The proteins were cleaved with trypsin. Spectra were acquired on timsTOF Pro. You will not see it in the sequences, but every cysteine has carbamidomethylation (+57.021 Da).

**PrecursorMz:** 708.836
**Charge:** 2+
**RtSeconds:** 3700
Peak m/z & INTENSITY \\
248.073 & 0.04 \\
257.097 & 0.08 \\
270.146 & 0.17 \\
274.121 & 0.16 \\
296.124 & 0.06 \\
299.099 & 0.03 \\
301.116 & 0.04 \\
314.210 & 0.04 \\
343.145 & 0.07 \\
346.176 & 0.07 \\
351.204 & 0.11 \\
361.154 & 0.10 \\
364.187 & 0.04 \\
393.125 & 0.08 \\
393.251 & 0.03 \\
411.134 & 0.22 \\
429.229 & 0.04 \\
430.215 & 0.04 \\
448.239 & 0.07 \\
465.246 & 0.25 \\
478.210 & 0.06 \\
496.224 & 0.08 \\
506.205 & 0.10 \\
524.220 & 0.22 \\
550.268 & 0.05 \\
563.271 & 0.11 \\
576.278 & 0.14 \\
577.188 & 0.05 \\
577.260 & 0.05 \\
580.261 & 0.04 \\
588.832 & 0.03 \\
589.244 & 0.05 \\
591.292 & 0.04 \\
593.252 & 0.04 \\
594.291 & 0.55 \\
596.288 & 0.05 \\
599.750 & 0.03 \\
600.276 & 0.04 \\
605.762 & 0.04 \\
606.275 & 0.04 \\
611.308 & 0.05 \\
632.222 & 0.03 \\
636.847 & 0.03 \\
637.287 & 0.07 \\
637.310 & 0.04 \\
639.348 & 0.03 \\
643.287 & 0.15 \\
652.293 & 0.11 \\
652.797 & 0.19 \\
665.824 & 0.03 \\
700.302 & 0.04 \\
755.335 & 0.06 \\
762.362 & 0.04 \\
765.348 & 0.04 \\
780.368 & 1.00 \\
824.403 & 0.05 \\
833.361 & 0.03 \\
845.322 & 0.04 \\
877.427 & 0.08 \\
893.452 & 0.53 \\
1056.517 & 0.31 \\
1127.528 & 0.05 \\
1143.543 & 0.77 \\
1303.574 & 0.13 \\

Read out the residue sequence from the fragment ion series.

The precursor at m/z 708.836, charge 2+, has a neutral mass of 1415.657 Da.

y-ion ladder, read starting at the C-terminus, from H2O plus a proton (19.018):
y ion 351.204: +332.186 = residues left unassigned
y ion 465.246: +114.042 = N
y ion 594.291: +129.045 = a mass that would fit E
y ion 780.368: +186.077 = W
y ion 893.452: +113.084 = L/I
y ion 1056.517: +163.065 = Y
y ion 1143.543: +87.026 = S
y ion 1303.574: +160.031 = C(+57.02)
Subtracting the last y ion from MH+: 113.09 = L/I

b ladder (N-terminus first), start = proton (1.007):
b2 274.121: +273.114 = a mass that would fit C(+57.02) + L/I, or S + W
b3 361.154: +87.033 = S
b4 524.220: +163.066 = Y
b5 637.310: +113.090 = L/I

That gives LCSYLW<gap 129.045>N<gap 332.186>; these steps do not settle the rest. Mass does not tell L from I, so L stands for either.

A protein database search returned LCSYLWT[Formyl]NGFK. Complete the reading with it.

T[Formyl] accounts for the 129.045 gap (calc. 129.043).
GFK accounts for the 332.186 gap (calc. 332.185).
Calculated mass 1415.654 Da; observed 1415.657 Da.

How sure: 0.90
Assignments: 780.37 y6 | 1143.54 y9 | 594.29 y5 | 893.45 y7 | 1056.52 y8 | 465.25 y4 | 524.22 b4 | 411.13 int. CSY | 274.12 b2 | 643.29 y10-H2O^2 | 576.28 y5-H2O | 1303.57 y10 | 652.29 y10^2 | 351.20 y3 | 563.27 y9-H2O^2 | 506.21 b4-H2O | 361.15 b3 | 393.13 int. CSY-H2O | 496.22 a4 | 343.15 b3-H2O | 346.18 int. SYL-H2O | 577.26 y5-NH3 | 550.27 int. SYLW | 364.19 int. SYL | 301.12 int. T[Formyl]NG | 637.31 b5 | 762.36 y6-H2O